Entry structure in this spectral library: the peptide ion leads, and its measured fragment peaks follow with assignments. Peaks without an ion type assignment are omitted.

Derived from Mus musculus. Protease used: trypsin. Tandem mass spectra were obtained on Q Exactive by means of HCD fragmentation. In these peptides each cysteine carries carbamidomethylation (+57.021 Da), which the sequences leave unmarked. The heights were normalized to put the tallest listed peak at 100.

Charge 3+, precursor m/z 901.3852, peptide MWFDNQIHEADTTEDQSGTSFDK
[243.109, 3] [NQ internal]
[245.112, 10] [y(2)-NH3]
[262.141, 10] [y(2)]
[267.109, 3] [HE internal]
[290.133, 100] [a(2)]
[318.128, 58] [b(2)]
[358.136, 5] [DNQ internal]
[409.210, 7] [y(3)]
[453.173, 3] [HEAD internal]
[465.196, 4] [b(3)]
[496.241, 11] [y(4)]
[505.205, 9] [FDNQ internal]
[597.291, 5] [y(5)]
[654.311, 15] [y(6)]
[694.292, 3] [b(11)++]
[741.344, 20] [y(7)]
[852.374, 11] [y(8)-NH3]
[869.401, 13] [y(8)]
[940.910, 3] [y(17)++]
[941.414, 4] [y(17)++ isotope]
[984.427, 18] [y(9)]
[1053.451, 3] [y(19)-NH3++]
[1061.967, 6] [y(19)++]
[1095.460, 3] [y(10)-H2O]
[1110.967, 5] [y(20)-NH3++]
[1113.471, 13] [y(10)]
[1119.478, 12] [y(20)++]
[1184.005, 8] [y(21)-H2O++]
[1184.501, 14] [y(21)-H2O++ isotope]
[1193.013, 45] [y(21)++]
[1214.519, 10] [y(11)]
[1272.538, 3] [b(10)]
[1286.058, 9] [y(22)++]
[1315.568, 10] [y(12)]
[1387.583, 3] [b(11)]
[1430.595, 9] [y(13)]
[1501.629, 13] [y(14)]
[1630.670, 8] [y(15)]
[1767.728, 12] [y(16)]
Est. probability: 0.99